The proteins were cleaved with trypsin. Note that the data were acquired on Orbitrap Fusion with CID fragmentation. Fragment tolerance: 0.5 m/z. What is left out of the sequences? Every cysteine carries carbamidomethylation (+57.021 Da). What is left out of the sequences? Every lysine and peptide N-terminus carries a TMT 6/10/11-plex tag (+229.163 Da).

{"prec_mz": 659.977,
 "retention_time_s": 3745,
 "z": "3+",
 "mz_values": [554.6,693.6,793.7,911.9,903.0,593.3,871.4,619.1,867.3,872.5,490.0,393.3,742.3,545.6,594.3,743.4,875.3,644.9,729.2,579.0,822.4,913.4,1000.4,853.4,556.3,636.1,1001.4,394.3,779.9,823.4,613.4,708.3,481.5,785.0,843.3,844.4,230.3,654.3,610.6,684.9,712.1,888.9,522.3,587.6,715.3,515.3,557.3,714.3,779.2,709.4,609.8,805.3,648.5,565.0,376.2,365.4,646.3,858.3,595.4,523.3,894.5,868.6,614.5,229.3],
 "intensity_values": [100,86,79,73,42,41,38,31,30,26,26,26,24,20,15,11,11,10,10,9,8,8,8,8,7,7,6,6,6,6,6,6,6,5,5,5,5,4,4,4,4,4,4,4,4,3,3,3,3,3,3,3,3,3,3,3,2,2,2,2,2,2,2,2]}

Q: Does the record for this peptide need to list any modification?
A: No.

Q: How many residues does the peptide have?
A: Its length is 14 residues.

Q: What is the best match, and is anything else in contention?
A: YYGEEERNDAEFAR (very strong)

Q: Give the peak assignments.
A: y4 at 522.3 | y5 at 593.3 | y6 at 708.3 | y7 at 822.4 | y8++ at 490.0 | y9++ at 554.6 | y10++ at 619.1 | b2 at 556.3 | b3 at 613.4 | b4 at 742.3 | b5 at 871.4 | b6 at 1000.4 | b7++ at 579.0 | b9++ at 693.6 | b10++ at 729.2 | b12++ at 867.3 | y7-NH3 at 805.3 | b5-H2O at 853.4 | a4 at 714.3 | a5 at 843.3 | y3 or b1 at 393.3 | y13++ or b11++ at 793.7 | y4 isotope at 523.3 | b2 isotope at 557.3 | y5 isotope at 594.3 | b3 isotope at 614.5 | y6 isotope at 709.4 | b4 isotope at 743.4 | b5 isotope at 872.5 | b6 isotope at 1001.4

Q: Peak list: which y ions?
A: y4, y5, y6, y7, y8, y9 and y10.

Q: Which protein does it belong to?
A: Phosphoglycerate kinase (PGK, A0SNX2), residues 119 to 132.

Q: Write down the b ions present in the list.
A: b2, b3, b4, b5, b6, b7, b9, b10 and b12.

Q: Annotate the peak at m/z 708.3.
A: m/z 708.3 is labelled y6, which refers to the last 6 residues (DAEFAR), charge 1+.